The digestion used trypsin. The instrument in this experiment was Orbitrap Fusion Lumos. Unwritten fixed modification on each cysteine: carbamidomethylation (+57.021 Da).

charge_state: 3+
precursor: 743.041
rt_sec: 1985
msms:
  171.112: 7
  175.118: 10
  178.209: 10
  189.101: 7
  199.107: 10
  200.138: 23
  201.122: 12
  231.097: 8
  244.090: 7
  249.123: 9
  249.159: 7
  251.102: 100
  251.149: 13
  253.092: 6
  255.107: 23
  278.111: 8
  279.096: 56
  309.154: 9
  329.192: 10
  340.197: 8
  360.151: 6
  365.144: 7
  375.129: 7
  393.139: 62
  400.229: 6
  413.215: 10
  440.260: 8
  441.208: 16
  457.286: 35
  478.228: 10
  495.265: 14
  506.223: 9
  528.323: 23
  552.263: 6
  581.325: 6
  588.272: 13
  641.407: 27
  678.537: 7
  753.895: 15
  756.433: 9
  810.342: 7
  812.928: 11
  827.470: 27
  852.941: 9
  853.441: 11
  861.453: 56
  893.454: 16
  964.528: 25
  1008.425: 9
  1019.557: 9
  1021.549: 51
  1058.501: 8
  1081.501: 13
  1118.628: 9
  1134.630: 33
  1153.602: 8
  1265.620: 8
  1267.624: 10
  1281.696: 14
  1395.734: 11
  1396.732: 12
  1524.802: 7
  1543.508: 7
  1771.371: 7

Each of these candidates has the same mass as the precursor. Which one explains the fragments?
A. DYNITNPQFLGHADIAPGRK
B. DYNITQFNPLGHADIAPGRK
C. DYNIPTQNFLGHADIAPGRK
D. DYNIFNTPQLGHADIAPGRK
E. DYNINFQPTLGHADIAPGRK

Choice C (DYNIPTQNFLGHADIAPGRK). b and y ions matched to peaks: 13 for A, 12 for B, 15 for C, 12 for D and 12 for E.

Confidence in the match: near certain, 99%
Assignments: 171.112 -> int(LG), 199.107 -> int(PT), 251.102 -> a2, 278.111 -> int(YN), 279.096 -> b2, 365.144 -> a3, 375.129 -> b3-18, 393.139 -> b3, 440.260 -> y4-17, 441.208 -> int(PTQN), 457.286 -> y4, 478.228 -> a4, 506.223 -> b4, 528.323 -> y5, 588.272 -> int(PTQNF), 641.407 -> y6, 753.895 -> y14-17^2, 756.433 -> y7, 812.928 -> y15^2, 827.470 -> y8, 852.941 -> y16-17^2, 853.441 -> y16-17^2 M+1, 861.453 -> y16^2, 964.528 -> y9, 1021.549 -> y10, 1134.630 -> y11, 1281.696 -> y12, 1395.734 -> y13, 1396.732 -> y13 M+1